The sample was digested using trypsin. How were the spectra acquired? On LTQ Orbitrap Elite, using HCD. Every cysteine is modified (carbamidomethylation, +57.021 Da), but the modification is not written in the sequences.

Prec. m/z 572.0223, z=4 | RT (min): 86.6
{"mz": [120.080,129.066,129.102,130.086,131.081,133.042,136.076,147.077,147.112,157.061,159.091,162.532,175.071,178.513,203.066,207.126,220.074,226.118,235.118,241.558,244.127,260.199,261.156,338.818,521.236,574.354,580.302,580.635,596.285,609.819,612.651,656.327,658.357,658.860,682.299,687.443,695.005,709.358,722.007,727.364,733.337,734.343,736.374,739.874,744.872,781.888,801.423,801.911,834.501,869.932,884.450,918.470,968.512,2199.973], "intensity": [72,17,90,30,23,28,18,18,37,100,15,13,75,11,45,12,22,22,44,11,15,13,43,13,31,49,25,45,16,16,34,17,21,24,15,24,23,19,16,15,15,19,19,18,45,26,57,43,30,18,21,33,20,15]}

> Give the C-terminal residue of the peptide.
K, lysine.

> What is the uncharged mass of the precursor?
It comes to 2284.060 Da, via (m/z − 1.00728) × 4.

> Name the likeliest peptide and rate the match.
SDCSPHIANIGRLVEDMENK
ID confidence: near certain

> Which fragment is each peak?
147.112 (y1 +K) | 261.156 (y2 +N) | 131.081 (y2^2) | 521.236 (y4 +ME) | 709.358 (y12^2) | 744.872 (y13^2 +A) | 801.423 (y14^2 +I) | 869.932 (y15^2 +H) | 580.302 (y15^3) | 918.470 (y16^2 +P) | 612.651 (y16^3) | 695.005 (y18^3 +CS) | 733.337 (y19^3 +D) | 203.066 (b2 +SD) | 129.102 (y1-H2O) | 130.086 (y1-NH3) | 244.127 (y2-NH3) | 736.374 (y13-NH3^2) | 175.071 (a2) | 133.042 (imm. C(cam)) | 580.635 (y15^3 M+1)

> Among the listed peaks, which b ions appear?
b2.

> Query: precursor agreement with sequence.
Referenced to the computed m/z of 572.0217, the error is +1.1 ppm.

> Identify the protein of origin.
F-actin-capping protein subunit beta (CAPZB, P47756), residues 204 to 223.